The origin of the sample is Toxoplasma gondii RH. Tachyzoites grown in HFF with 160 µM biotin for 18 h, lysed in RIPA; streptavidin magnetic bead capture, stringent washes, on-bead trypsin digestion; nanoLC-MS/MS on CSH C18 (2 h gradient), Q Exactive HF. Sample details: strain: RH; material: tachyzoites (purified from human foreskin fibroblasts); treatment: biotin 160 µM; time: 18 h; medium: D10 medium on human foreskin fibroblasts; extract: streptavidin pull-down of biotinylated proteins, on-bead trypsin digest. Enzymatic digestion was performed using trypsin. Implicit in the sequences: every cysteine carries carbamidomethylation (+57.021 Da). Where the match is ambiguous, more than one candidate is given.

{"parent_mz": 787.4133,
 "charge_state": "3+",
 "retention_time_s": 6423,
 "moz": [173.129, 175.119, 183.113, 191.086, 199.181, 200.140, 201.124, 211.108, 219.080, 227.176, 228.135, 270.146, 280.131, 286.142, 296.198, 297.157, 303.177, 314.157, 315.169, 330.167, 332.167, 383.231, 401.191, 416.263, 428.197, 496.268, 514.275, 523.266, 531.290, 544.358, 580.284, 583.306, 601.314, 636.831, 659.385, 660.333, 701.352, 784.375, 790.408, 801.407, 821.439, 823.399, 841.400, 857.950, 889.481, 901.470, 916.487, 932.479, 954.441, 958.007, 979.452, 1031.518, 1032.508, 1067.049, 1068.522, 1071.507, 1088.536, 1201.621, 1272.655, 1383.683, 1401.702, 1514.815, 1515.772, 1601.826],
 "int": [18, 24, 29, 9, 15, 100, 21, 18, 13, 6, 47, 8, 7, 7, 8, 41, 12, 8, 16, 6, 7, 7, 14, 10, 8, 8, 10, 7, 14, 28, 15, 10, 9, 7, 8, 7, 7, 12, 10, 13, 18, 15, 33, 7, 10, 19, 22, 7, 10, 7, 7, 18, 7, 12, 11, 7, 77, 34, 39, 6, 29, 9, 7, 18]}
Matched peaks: 175.119 y1 +R, 303.177 y2 +Q, 416.263 y3 +L, 544.358 y4 +K, 659.385 y5 +D, 916.487 y7 +EQ, 1031.518 y8 +D, 1088.536 y9 +G, 1201.621 y10 +L, 601.314 y10²⁺, 1272.655 y11 +A, 636.831 y11²⁺, 1401.702 y12 +E, 701.352 y12²⁺, 1601.826 y14 +SL, 801.407 y14²⁺, 857.950 y15²⁺ +L, 901.470 y16²⁺ +S, 958.007 y17²⁺ +L, 1067.049 y19²⁺ +SM, 228.135 b2 +NL, 315.169 b3 +S, 1071.507 y9-NH3, 1383.683 y12-H2O, 211.108 b2-NH3, 297.157 b3-H2O, 428.197 b4-H2O, 200.140 a2, 173.129 internal LS-CO, 183.113 internal LS-H2O, 191.086 internal SM-CO, 201.124 internal LS, 219.080 internal SM, 286.142 internal LGD, 330.167 internal SLE, 332.167 internal LSM
Candidate peptides:
1. NLSMLSLSLEALGDEQDKLQR - secure
Modified residues: none; Elemental formula: C99H170N28O36S; Theoretical neutral mass: 2359.2053 Da; Matched intensity: 71%; Bond coverage: 17 of 20; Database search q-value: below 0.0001